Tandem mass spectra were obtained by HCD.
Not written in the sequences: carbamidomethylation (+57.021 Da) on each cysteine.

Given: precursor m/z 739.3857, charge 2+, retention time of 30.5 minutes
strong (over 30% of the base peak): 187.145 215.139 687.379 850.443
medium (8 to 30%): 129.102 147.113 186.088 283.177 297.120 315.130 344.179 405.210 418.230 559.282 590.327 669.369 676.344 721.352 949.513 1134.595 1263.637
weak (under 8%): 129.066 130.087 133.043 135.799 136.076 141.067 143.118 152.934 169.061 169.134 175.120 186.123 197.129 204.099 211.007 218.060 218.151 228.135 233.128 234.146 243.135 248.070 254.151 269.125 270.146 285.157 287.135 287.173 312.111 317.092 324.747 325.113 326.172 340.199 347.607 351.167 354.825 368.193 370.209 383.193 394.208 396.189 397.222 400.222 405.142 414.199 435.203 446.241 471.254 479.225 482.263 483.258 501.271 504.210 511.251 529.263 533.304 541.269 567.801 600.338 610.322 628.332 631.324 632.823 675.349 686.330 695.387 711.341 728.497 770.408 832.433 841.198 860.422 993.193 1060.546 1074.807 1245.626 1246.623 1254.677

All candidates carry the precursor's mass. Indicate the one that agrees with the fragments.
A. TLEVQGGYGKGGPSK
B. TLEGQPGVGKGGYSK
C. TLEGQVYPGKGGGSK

Option: C; peptide: TLEGQVYPGKGGGSK. Series b and y, matched ions: 10 for A, 10 for B and 15 for C.

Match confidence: 99%
Marked peaks:
147.113	y1
234.146	y2
405.210	y5
533.304	y6
590.327	y7
687.379	y8
850.443	y9
949.513	y10
1134.595	y12
567.801	y12²⁺
1263.637	y13
215.139	b2
344.179	b3
529.263	b5
628.332	b6
129.102	y1-H2O
130.087	y1-NH3
669.369	y8-H2O
832.433	y9-H2O
1060.546	y11-NH3
559.282	y12-NH3²⁺
1245.626	y13-H2O
197.129	b2-H2O
326.172	b3-H2O
383.193	b4-H2O
511.251	b5-H2O
610.322	b6-H2O
187.145	a2
501.271	a5
600.338	a6
186.088	GQ internal
186.123	GK internal
228.135	QV internal
243.135	LE internal
283.177	PGK internal
285.157	GQV internal
297.120	EGQ-H2O internal
315.130	EGQ internal
340.199	PGKG internal
397.222	PGKGG internal
414.199	EGQV internal
446.241	YPGK internal
136.076	Imm-Y